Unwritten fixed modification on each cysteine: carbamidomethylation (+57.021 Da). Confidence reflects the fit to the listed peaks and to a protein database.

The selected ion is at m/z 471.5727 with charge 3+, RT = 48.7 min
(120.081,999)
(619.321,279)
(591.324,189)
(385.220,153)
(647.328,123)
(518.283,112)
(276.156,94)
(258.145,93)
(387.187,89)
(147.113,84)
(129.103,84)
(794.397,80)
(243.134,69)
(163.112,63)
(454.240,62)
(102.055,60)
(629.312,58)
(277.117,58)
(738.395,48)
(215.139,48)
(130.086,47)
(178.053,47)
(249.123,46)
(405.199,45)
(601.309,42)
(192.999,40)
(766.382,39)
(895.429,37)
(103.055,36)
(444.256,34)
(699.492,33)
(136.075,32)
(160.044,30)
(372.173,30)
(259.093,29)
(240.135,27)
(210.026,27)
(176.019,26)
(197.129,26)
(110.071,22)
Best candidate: RLDSFFELEEK - 99%
PTMs: none | Formula: C64H97N15O21 | Error: -1.5 ppm | Share of listed intensity explained: 87% | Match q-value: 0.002 | Neutral mass: 1411.696 Da
Fragment annotation:
(120.081,999) <immonium F>
(619.321,279) <b5>
(591.324,189) <a5>
(385.220,153) <b3>
(647.328,123) <y5>
(518.283,112) <y4>
(276.156,94) <y2>
(258.145,93) <y2-H2O>
(387.187,89) <y3-H2O>
(147.113,84) <y1>
(129.103,84) <y1-H2O>
(794.397,80) <y6>
(243.134,69) <internal-EL>
(163.112,63) <?>
(454.240,62) <b4-H2O>
(102.055,60) <immonium E>
(629.312,58) <y5-H2O>
(277.117,58) <internal-FE>
(738.395,48) <a6>
(215.139,48) <internal-EL-CO>
(130.086,47) <y1-NH3>
(178.053,47) <?>
(249.123,46) <internal-FE-CO>
(405.199,45) <y3>
(601.309,42) <b5-H2O>
(192.999,40) <?>
(766.382,39) <b6>
(895.429,37) <b7>
(103.055,36) <?>
(444.256,34) <?>
(699.492,33) <?>
(136.075,32) <?>
(160.044,30) <?>
(372.173,30) <?>
(259.093,29) <internal-EE>
(240.135,27) <?>
(210.026,27) <?>
(176.019,26) <?>
(197.129,26) <?>
(110.071,22) <?>

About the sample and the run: Protein cleavage by trypsin. These are HCD spectra acquired on Q Exactive.